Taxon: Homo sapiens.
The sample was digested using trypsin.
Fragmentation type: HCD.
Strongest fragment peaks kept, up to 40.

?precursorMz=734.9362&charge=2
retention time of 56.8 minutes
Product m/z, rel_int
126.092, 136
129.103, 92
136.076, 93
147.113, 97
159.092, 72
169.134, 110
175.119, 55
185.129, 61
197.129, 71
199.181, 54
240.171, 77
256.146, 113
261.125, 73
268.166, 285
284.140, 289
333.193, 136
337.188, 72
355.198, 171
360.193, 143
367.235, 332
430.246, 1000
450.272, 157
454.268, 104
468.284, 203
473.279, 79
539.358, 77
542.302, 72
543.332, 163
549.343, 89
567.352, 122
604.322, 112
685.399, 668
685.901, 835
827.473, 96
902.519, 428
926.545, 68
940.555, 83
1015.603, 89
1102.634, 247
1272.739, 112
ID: [Acetyl]-VPKSLPYVLPWK (tentative, 60%) / VPK[Acetyl]SLPYVLPWK (tentative, 40%)
Taxon: Homo sapiens
Matched peaks under the best match: {"430.246": "y3", "902.519": "y7", "367.235": "b3", "284.140": "internal-PW", "1102.634": "y9", "543.332": "y4", "360.193": "internal-PYV", "333.193": "y2", "567.352": "b5", "256.146": "internal-PW-CO", "454.268": "b4", "147.113": "y1", "827.473": "b7", "136.076": "Y immonium", "129.103": "y1-H2O", "1015.603": "y8", "549.343": "b5-H2O", "473.279": "internal-LPYV", "539.358": "a5", "261.125": "internal-PY", "159.092": "W immonium", "926.545": "b8"}